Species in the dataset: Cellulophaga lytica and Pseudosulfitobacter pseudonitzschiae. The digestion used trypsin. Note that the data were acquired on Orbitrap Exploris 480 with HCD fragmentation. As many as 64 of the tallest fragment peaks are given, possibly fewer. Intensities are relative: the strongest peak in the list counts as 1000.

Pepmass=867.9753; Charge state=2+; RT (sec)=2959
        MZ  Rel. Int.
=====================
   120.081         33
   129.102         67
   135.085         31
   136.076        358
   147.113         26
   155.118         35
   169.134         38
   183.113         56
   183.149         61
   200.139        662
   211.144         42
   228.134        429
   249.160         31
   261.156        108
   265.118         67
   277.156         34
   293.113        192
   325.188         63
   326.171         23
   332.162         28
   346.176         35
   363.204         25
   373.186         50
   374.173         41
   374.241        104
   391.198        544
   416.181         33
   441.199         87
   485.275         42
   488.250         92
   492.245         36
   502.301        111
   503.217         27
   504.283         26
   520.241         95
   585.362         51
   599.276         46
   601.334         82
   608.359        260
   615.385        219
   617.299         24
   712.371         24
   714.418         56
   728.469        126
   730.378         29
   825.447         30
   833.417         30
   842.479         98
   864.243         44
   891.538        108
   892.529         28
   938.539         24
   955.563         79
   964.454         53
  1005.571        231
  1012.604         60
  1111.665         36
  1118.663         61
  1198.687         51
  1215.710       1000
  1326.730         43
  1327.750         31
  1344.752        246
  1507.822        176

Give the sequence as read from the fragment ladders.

The precursor is at m/z 867.9753, its charge is 2+, and its neutral mass is 1733.936 Da.

y fragments, read from the C-terminus, starting with one water and one proton (19.018):
y1 147.113: +128.095 = K
y ion 261.156: +114.043 = a mass that would fit N, or G + G
y ion 374.241: +113.085 = L/I
y ion 502.301: +128.060 = Q
y ion 615.385: +113.084 = L/I
y ion 728.469: +113.084 = L/I
y ion 891.538: +163.069 = Y
y ion 1005.571: +114.033 = N
y ion 1118.663: +113.092 = L/I
y ion 1215.710: +97.047 = P
y ion 1344.752: +129.042 = E
y ion 1507.822: +163.070 = Y
End of the y ladder to MH+: 227.12 = a gap (could be A + R, or L/I + N, or Q + V, in either order)

b-ion ladder, read starting at the N-terminus, from a single proton (1.007):
b2 228.134: +227.127 = a gap (could be A + R, or L/I + N, or Q + V, in either order)
b3 391.198: +163.064 = Y
b4 520.241: +129.043 = E
b5 617.299: +97.058 = P
b6 730.378: +113.079 = L/I

Together the steps give [227.127 Da]YEPLNYLLQL[114.043 Da]K, with each open stretch written as its mass. I and L are not distinguished.

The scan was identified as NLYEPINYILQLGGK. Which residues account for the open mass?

The gap of 227.127 is NL, calculated 227.127.
The gap of 114.043 is GG, calculated 114.043.
The whole peptide comes to 1733.935 Da, against 1733.936 measured.

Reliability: almost certain, 99%
Ion assignments: y1 +K at 147.113 | y3 +GG at 261.156 | y4 +L at 374.241 | y5 +Q at 502.301 | y6 +L at 615.385 | y7 +I at 728.469 | y8 +Y at 891.538 | y9 +N at 1005.571 | y10 +I at 1118.663 | y11 +P at 1215.710 | y11^2 at 608.359 | y12 +E at 1344.752 | y13 +Y at 1507.822 | b2 +NL at 228.134 | b3 +Y at 391.198 | b4 +E at 520.241 | b5 +P at 617.299 | b6 +I at 730.378 | y1-H2O at 129.102 | y5-NH3 at 485.275 | y11-NH3 at 1198.687 | y12-H2O at 1326.730 | b3-H2O at 373.186 | b3-NH3 at 374.173 | b4-NH3 at 503.217 | b5-H2O at 599.276 | b6-H2O at 712.371 | a2 at 200.139 | a3 at 363.204 | a4 at 492.245 | int(PI-CO) at 183.149 | int(PI) at 211.144 | int(LY-CO) at 249.160 | int(YE-CO) at 265.118 | int(LY) at 277.156 | int(YE) at 293.113 | int(PIN) at 325.188 | int(PINY) at 488.250 | int(INYI) at 504.283 | int(PINYI) at 601.334 | int(PINYIL) at 714.418 | imm Y at 136.076